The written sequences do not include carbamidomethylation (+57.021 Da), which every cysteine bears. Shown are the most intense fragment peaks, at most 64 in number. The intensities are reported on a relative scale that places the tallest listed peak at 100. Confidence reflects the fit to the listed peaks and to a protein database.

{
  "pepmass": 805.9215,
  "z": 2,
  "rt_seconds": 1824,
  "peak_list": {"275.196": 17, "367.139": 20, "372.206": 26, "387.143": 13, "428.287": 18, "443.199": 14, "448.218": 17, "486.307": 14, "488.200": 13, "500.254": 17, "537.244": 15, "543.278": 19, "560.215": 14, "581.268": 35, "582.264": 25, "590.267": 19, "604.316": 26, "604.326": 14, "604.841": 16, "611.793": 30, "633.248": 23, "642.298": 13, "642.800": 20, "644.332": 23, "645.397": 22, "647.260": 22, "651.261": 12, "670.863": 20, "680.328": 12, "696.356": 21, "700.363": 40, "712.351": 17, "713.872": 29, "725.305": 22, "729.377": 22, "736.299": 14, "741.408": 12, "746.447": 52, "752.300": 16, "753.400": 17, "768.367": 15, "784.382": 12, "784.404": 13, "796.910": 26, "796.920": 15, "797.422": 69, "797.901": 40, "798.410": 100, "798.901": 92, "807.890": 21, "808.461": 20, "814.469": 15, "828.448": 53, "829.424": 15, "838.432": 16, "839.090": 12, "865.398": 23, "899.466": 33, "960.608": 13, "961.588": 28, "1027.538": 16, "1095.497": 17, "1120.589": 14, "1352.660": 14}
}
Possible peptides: {"SPSDTYTITEQIKK": "98%"}
Elemental formula: C70H115N17O26; Calculated monoisotopic mass: 1609.8199 Da; Precursor mass error: +5.3 ppm; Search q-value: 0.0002; From protein: DRTGG domain-containing protein (NEF87_001707, A0ABY6HPJ4); Protein positions: 332-345; Protein's organism: Candidatus Lokiarchaeum; Precursor neutral mass: 1609.828 Da; Residues the ladder does not order: S1-P2, S3-T5, Q11-K14
Interpreted peaks: y6+ at 746.447; y12++ at 713.872; precursor-H2O++ at 796.910; b8+ at 865.398; b6-H2O+ at 633.248; y5+ at 645.397; b10+ at 1095.497; y13-H2O++ at 753.400; b7+ at 752.300; y10-NH3++ at 604.326; b5+ at 488.200; b6+ at 651.261

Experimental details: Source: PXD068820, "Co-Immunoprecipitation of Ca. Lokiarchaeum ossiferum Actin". Source species: Candidatus Lokiarchaeum ossiferum. The study asks which proteins interact with the archaeal actin homologue (Lokiactin) in the Asgard archaeon Candidatus Lokiarchaeum ossiferum, as part of work on actin-dependent protrusion dynamics and crawling motility. Formaldehyde-crosslinked enrichment cultures were lysed, and Lokiactin complexes were immunoprecipitated with an anti-Lokiactin antibody, with IgG beads as the negative control, in replicate pull-downs. The sample: material: formaldehyde-crosslinked cell lysate; treatment: IgG beads (control); extract: immunoprecipitation, on-bead digest. For digestion, trypsin was used. Measured on timsTOF HT.